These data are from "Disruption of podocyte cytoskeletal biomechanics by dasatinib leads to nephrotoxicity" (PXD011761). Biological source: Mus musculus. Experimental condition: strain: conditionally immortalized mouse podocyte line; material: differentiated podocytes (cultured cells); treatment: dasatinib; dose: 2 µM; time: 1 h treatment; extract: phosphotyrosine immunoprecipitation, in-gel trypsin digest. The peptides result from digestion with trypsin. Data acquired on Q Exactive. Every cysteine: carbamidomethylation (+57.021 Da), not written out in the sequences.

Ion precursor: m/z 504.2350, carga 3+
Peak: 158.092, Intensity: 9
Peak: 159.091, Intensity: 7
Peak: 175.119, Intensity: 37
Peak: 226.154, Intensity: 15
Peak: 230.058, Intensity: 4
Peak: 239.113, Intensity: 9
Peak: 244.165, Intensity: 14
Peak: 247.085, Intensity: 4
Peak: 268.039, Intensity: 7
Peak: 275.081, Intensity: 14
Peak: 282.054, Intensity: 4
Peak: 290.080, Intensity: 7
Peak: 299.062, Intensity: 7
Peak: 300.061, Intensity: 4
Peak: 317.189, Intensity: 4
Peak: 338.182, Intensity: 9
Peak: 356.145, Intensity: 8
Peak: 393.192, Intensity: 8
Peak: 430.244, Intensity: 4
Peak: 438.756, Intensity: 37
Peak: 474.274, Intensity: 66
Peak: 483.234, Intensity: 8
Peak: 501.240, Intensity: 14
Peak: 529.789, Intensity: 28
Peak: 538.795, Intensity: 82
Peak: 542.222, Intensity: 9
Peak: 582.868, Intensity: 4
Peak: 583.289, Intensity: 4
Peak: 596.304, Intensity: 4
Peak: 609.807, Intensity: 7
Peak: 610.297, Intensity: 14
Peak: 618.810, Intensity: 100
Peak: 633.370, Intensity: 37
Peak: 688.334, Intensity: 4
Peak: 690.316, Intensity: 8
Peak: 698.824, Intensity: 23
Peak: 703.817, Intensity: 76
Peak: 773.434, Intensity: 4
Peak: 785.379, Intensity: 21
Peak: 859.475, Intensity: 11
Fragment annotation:
* 175.119 = y1+ +R
* 633.370 = y5+
* 317.189 = y5++
* 438.756 = y7++ +SR
* 474.274 = y8++ +A
* 538.795 = y9++ +E
* 618.810 = y10++ +C
* 698.824 = y11++ +C
* 275.081 = b2+ +NC
* 158.092 = y1-NH3+
* 859.475 = y7-NH3+
* 430.244 = y7-NH3++
* 529.789 = y9-H2O++
* 609.807 = y10-H2O++
* 610.297 = y10-NH3++
* 690.316 = y11-NH3++
* 247.085 = a2+
* 290.080 = int. CE
Peptide: NCCEASRPFTLR, 99%
Theoretical neutral mass: 1509.6817 Da
Explained intensity: 67%
Protein match: Phospholipid scramblase 2 (Plscr2, Q9DCW2)
Protein positions: 150-161
Species: Mus musculus
Observed mass: 1509.683 Da
Residues whose order the peaks leave open: S6-R7, P8-L11